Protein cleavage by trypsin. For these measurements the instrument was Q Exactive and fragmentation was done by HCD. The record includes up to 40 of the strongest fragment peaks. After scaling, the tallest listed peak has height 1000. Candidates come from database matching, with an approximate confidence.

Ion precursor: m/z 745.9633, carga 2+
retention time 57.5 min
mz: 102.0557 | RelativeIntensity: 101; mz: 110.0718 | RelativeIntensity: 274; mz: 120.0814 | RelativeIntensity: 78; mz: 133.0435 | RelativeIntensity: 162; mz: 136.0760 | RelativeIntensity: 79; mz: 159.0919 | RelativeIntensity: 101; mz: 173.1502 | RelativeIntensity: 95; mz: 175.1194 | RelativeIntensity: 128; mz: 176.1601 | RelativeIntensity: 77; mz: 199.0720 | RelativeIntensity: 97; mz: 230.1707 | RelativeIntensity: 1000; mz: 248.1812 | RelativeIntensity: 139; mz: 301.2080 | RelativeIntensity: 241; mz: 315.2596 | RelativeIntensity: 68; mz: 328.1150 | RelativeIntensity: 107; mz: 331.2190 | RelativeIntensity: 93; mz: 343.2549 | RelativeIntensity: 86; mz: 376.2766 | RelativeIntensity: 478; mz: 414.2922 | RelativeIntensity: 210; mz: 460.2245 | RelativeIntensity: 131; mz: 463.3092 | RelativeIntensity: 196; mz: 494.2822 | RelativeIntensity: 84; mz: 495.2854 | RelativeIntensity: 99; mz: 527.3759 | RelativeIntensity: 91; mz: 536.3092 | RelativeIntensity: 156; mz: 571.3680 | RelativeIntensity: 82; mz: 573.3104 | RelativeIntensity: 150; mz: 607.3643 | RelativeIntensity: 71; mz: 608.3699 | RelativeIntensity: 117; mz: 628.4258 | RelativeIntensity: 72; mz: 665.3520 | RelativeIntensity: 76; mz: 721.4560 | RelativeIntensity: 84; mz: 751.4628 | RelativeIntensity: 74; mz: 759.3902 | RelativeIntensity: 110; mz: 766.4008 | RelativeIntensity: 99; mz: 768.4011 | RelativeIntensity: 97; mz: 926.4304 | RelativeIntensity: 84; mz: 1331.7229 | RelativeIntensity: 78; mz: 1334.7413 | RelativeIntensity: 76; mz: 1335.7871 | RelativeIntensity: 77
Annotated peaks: [(230.1707, "cleaved tag"), (301.2080, "b1"), (376.2766, "y1"), (414.2922, "b2"), (463.3092, "y2"), (527.3759, "b3"), (628.4258, "b4")]
Candidates:
#1 [TMT6plex]-AIITLTADSK[TMT6plex], 99%
Mods: a TMT 6/10/11-plex tag on the N-terminus and a TMT 6/10/11-plex tag on K10
Calculated monoisotopic mass: 1489.9121 Da
Explained intensity: 40%
Bond coverage: 6 of 9
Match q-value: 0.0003
Observed mass: 1489.912 Da